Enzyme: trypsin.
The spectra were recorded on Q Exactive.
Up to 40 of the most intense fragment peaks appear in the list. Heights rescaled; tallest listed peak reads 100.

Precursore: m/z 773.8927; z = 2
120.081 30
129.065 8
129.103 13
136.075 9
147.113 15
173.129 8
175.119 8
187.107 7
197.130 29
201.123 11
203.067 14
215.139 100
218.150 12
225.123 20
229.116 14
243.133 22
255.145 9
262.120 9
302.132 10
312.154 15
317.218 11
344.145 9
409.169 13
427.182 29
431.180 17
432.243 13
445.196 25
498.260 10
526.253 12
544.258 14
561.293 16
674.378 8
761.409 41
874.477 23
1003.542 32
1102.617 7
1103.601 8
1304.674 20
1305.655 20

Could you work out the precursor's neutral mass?
1545.771 Da, i.e. (m/z − 1.00728) × 2.

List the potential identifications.
EISDVEISIEDVAK [very high, 99%]

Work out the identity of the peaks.
129.103 -> y1-H2O, 147.113 -> y1, 201.123 -> y2-NH3, 203.067 -> int SD, 215.139 -> a2, 218.150 -> y2, 225.123 -> b2-H2O, 243.133 -> b2, 312.154 -> b3-H2O, 317.218 -> y3, 344.145 -> int DVE, 427.182 -> b4-H2O, 431.180 -> int SDVE, 432.243 -> y4, 445.196 -> b4, 526.253 -> b5-H2O, 544.258 -> b5, 561.293 -> y5, 674.378 -> y6, 761.409 -> y7, 874.477 -> y8, 1003.542 -> y9, 1102.617 -> y10, 1304.674 -> y12

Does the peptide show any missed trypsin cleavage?
It has none.

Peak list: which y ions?
y1, y2, y3, y4, y5, y6, y7, y8, y9, y10 and y12.